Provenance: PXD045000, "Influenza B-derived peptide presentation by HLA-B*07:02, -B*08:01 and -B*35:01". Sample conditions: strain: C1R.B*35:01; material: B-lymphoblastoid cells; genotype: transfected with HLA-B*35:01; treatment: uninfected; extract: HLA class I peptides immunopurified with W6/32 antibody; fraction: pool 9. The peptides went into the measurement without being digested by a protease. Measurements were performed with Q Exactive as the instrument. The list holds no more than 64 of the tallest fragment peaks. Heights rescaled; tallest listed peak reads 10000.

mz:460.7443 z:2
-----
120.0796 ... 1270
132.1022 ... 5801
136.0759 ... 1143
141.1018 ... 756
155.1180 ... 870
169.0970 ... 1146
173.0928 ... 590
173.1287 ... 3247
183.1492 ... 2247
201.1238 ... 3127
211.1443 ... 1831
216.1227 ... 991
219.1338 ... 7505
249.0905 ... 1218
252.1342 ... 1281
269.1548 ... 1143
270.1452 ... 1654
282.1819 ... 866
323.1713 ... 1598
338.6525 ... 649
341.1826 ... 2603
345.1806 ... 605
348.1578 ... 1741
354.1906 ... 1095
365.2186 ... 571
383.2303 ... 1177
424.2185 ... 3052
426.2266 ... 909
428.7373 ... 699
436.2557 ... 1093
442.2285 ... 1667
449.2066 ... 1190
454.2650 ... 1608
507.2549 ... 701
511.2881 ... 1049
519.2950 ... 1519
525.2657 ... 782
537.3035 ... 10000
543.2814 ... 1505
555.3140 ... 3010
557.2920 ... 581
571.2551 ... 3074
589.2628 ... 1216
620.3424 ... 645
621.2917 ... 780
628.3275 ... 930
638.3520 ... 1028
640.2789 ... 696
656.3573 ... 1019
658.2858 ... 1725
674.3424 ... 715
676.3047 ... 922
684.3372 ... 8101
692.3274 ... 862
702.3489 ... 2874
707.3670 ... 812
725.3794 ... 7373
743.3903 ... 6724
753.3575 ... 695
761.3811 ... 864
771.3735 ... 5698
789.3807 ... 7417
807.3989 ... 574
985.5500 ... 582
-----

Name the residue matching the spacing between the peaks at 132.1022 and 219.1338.
Measured gap 87.0316 versus residue mass 87.0320: a match to serine (S).

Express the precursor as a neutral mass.
919.474 Da; that is (m/z − 1.00728) times 2.

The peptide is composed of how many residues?
The peptide is 9 residues long.

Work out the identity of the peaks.
* 132.1022 = y1 +L
* 219.1338 = y2 +S
* 807.3989 = y8
* 211.1443 = b2 +LP
* 282.1819 = b3 +A
* 383.2303 = b4 +T
* 454.2650 = b5 +A
* 555.3140 = b6 +T
* 702.3489 = b7 +M(ox)
* 789.3807 = b8 +S
* 201.1238 = y2-H2O
* 348.1578 = y3-H2O
* 449.2066 = y4-H2O
* 621.2917 = y6-H2O
* 692.3274 = y7-H2O
* 743.3903 = y8-CH4SO
* 365.2186 = b4-H2O
* 436.2557 = b5-H2O
* 537.3035 = b6-H2O
* 638.3520 = b7-CH4SO
* 684.3372 = b7-H2O
* 725.3794 = b8-CH4SO
* 771.3735 = b8-H2O
* 183.1492 = a2
* 141.1018 = int(PA-CO)
* 169.0970 = int(PA)
* 173.0928 = int(AT)
* 249.0905 = int(TM(ox))
* 252.1342 = int(PAT-H2O)
* 270.1452 = int(PAT)
* 341.1826 = int(PATA)
* 442.2285 = int(PATAT)
* 589.2628 = int(PATATM(ox))

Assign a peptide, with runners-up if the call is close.
LPATATM(ox)SL - secure, 99%

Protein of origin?
Interleukin-27 subunit beta (EBI3, Q14213), residues 219 to 227.